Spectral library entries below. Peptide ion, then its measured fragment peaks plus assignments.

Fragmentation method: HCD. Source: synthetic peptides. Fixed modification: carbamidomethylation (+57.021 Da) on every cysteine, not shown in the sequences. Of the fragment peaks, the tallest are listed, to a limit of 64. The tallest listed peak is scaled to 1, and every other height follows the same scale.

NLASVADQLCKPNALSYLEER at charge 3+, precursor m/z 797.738
m/z=129.10, I=0.07
m/z=155.12, I=0.04
m/z=175.12, I=0.04 <y1>
m/z=183.11, I=0.06
m/z=200.14, I=0.59 <a2>
m/z=228.13, I=0.48 <b2>
m/z=240.13, I=0.05
m/z=286.14, I=0.21 <int(VAD)>
m/z=289.13, I=0.07 <int(CK)>
m/z=294.15, I=0.04
m/z=299.17, I=0.23 <b3>
m/z=304.16, I=0.05 <y2>
m/z=343.16, I=0.04
m/z=368.19, I=0.10 <b4-H2O>
m/z=371.23, I=0.09 <int(LASV)>
m/z=386.20, I=0.07 <b4>
m/z=396.22, I=0.05 <int(PNAL)>
m/z=399.22, I=0.07
m/z=428.25, I=0.07
m/z=433.20, I=0.04 <y3>
m/z=442.23, I=0.10
m/z=456.24, I=0.09
m/z=462.24, I=0.07
m/z=467.26, I=0.10 <b5-H2O>
m/z=495.29, I=0.09
m/z=527.32, I=0.09
m/z=541.33, I=0.04
m/z=555.31, I=0.21
m/z=559.29, I=1.00
m/z=596.30, I=0.11 <y10^2>
m/z=642.34, I=0.06
m/z=660.35, I=0.08 <y11^2>
m/z=695.37, I=0.09
m/z=705.43, I=0.09
m/z=713.38, I=0.23
m/z=727.39, I=0.05
m/z=740.37, I=0.13 <y12^2>
m/z=769.43, I=0.92
m/z=788.94, I=0.06
m/z=792.07, I=0.05 <precursor-NH3^3>
m/z=808.46, I=0.11
m/z=826.47, I=0.26
m/z=852.43, I=0.09 <y14-NH3^2>
m/z=860.94, I=0.12 <y14^2>
m/z=882.51, I=0.23
m/z=909.46, I=0.08 <y7>
m/z=918.45, I=0.24 <y15^2>
m/z=923.52, I=0.04
m/z=953.55, I=0.16
m/z=953.97, I=0.59 <y16^2>
m/z=976.58, I=0.10
m/z=980.50, I=0.04 <y8>
m/z=1003.50, I=0.27 <y17^2>
m/z=1036.60, I=0.20
m/z=1038.52, I=0.04
m/z=1040.58, I=0.52
m/z=1047.02, I=0.68 <y18^2>
m/z=1073.53, I=0.06 <y19-H2O^2>
m/z=1082.54, I=0.86 <y19^2>
m/z=1139.65, I=0.07
m/z=1144.07, I=0.07
m/z=1191.60, I=0.35 <y10>
m/z=1196.67, I=0.21
m/z=1479.74, I=0.04 <y12>
Estimated confidence: 0.99

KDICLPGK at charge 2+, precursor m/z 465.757
m/z=129.10, I=0.27 <y1-H2O>
m/z=147.11, I=0.04 <y1>
m/z=204.13, I=0.04 <y2>
m/z=226.12, I=0.03 <b2-H2O>
m/z=227.10, I=0.02 <b2-NH3>
m/z=244.13, I=0.04 <b2>
m/z=283.18, I=0.03 <y3-H2O>
m/z=301.19, I=0.21 <y3>
m/z=357.21, I=0.04 <b3>
m/z=414.27, I=0.03 <y4>
m/z=420.25, I=0.01
m/z=433.27, I=0.07
m/z=437.75, I=0.01
m/z=448.24, I=0.01
m/z=456.75, I=0.05 <precursor-H2O^2>
m/z=457.24, I=1.00 <precursor-NH3^2>
m/z=517.25, I=0.02 <b4>
m/z=574.30, I=0.07 <y5>
m/z=602.33, I=0.01 <a5>
m/z=613.30, I=0.02 <b5-NH3>
m/z=630.33, I=0.14 <b5>
m/z=687.38, I=0.13 <y6>
m/z=727.38, I=0.02 <b6>
m/z=784.40, I=0.05 <b7>
m/z=802.41, I=0.42 <y7>
m/z=812.40, I=0.01
Estimated confidence: 0.99

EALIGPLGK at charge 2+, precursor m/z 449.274
m/z=120.08, I=0.03
m/z=155.08, I=0.04 <int(GP)>
m/z=173.09, I=0.08 <a2>
m/z=183.08, I=0.06 <b2-H2O>
m/z=186.12, I=0.01 <y2-H2O>
m/z=199.18, I=0.08 <int(LI-CO)>
m/z=201.09, I=0.17 <b2>
m/z=204.13, I=0.08 <y2>
m/z=227.18, I=0.03 <int(LI)>
m/z=268.17, I=0.06 <int(IGP)>
m/z=292.69, I=0.05 <y6^2>
m/z=296.16, I=0.09 <b3-H2O>
m/z=314.17, I=0.09 <b3>
m/z=325.19, I=0.01 <int(GPLG)>
m/z=349.23, I=0.04 <y7^2>
m/z=381.25, I=0.13 <int(LIGP)>
m/z=399.26, I=0.01
m/z=409.24, I=0.05 <b4-H2O>
m/z=414.27, I=0.09 <y4>
m/z=453.28, I=0.04
m/z=466.27, I=0.03 <b5-H2O>
m/z=471.29, I=1.00 <y5>
m/z=584.38, I=0.37 <y6>
m/z=671.38, I=0.01
m/z=697.46, I=0.16 <y7>
m/z=749.36, I=0.02
m/z=768.50, I=0.02 <y8>
Estimated confidence: 0.99